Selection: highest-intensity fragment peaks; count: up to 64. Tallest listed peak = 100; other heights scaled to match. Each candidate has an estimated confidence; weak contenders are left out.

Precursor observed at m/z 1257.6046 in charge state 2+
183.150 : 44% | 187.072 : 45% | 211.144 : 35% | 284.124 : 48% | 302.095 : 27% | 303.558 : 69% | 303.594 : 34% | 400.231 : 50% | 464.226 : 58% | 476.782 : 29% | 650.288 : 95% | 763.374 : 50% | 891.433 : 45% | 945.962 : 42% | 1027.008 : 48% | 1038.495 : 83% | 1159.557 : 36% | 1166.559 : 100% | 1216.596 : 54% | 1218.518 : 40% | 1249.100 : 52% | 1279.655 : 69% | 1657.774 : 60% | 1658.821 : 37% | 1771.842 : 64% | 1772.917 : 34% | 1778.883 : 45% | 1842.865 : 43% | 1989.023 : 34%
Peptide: QFGEPLANSQYLQFQLADM(ox)AAR (near certain, 99%)
Mods: oxidation on M19
Formula: C111H168N30O35S
Monoisotopic mass: 2513.2009 Da
Precursor mass error: -2.5 ppm
Explained intensity: 70%
Backbone bonds with an ion: 11 of 21
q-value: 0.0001
From protein: Isobutyryl-CoA dehydrogenase, mitochondrial (ACAD8, Q0NXR6)
Location: 305-326
Taxon: Bos taurus
Measured neutral mass: 2513.195 Da
Fragment matches: {"y4": 464.226, "y6": 650.288, "y7": 763.374, "y8": 891.433, "y9": 1038.495, "y10": 1166.559, "y11": 1279.655, "y14": 1657.774, "y15": 1771.842, "y16": 1842.865, "y18++": 1027.008, "y4-CH4SO": 400.231, "y16-CH4SO": 1778.883, "precursor-NH3++": 1249.100, "int PL-CO": 183.150, "int GE": 187.072, "int PL": 211.144, "int GEP": 284.124}

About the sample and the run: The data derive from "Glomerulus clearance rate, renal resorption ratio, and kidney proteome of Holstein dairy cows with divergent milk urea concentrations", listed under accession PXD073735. In terms of species, the sample is from Bos taurus. Experimental condition: strain: German Holstein; material: kidney cortex and medulla; medium: total mixed ration, 15% crude protein. Digested with trypsin. Note that the instrument was Q Exactive HF.